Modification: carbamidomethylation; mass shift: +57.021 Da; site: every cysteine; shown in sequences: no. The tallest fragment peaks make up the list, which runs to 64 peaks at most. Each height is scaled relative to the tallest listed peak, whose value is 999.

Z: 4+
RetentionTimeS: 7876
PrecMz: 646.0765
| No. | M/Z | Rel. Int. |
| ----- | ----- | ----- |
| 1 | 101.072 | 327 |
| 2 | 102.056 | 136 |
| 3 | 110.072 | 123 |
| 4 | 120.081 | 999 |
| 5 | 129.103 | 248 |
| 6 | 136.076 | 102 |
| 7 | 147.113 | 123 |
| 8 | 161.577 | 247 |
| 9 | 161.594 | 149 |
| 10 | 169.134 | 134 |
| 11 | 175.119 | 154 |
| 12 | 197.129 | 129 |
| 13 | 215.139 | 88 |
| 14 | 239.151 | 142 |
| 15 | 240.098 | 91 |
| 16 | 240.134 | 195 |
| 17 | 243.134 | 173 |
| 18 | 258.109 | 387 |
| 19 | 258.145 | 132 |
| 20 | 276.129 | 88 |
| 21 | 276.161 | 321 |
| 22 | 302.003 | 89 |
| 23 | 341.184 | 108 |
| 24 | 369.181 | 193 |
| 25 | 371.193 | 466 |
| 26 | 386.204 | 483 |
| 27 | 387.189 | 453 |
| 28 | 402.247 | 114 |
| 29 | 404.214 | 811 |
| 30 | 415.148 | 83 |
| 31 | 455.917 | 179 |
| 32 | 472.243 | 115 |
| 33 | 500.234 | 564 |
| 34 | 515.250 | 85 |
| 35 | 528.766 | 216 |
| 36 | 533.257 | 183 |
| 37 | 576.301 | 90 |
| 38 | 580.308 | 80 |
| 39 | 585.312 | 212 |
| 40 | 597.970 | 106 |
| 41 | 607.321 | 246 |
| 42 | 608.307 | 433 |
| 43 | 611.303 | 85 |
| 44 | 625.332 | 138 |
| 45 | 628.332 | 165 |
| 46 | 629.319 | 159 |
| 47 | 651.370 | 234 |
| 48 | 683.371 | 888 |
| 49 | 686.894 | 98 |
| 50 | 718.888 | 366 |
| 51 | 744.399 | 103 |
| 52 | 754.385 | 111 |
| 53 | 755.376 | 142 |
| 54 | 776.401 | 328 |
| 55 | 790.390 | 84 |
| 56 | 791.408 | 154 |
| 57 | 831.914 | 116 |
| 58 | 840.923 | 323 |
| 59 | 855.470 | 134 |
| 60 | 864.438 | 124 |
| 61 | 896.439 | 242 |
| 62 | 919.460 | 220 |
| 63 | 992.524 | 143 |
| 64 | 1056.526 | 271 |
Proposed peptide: QKPDGVFQEDAPVIHQEM(ox)IGGLR at M+1
Confidence: 0.80
Lower-ranked matches: QKPDGVFQ(deam)EDAPVIHQEM(ox)IGGLR (prob. 0.05)
Source protein: Complement C3 (C3, P01024) | Position in protein: 1112-1134 | Protein's organism: Homo sapiens
Interpreted peaks, taking the likeliest candidate: 175.12 = y1, 402.25 = y4, 791.41 = y7, 919.46 = y8, 1056.53 = y9, 528.77 = y9(2+), 585.31 = y10(2+), 683.37 = y12(2+), 455.92 = y12(3+), 718.89 = y13(2+), 776.40 = y14(2+), 840.92 = y15(2+), 625.33 = b6, 515.25 = b9(2+), 855.47 = y8-CH4SO, 992.52 = y9-CH4SO, 576.30 = y10-H2O(2+), 651.37 = y12-CH4SO(2+), 686.89 = y13-CH4SO(2+), 744.40 = y14-CH4SO(2+), 831.91 = y15-H2O(2+), 896.44 = y16-NH3(2+), 239.15 = b2-H2O, 240.13 = b2-NH3, 607.32 = b6-H2O, 608.31 = b6-NH3, 754.39 = b7-H2O, 755.38 = b7-NH3, 101.07 = a1, 169.13 = int(PV-CO), 197.13 = int(PV), 240.10 = int(QE-H2O), 258.11 = int(QE), 341.18 = int(KPD), 102.06 = E immonium, 110.07 = H immonium, 120.08 = F immonium

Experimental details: The biological source of the sample is Homo sapiens. The sample: run type: pooled QC; method: Q Exactive HF-X, label-free data-dependent acquisition, unfractionated. Digestion enzyme: trypsin. Fragmented by HCD.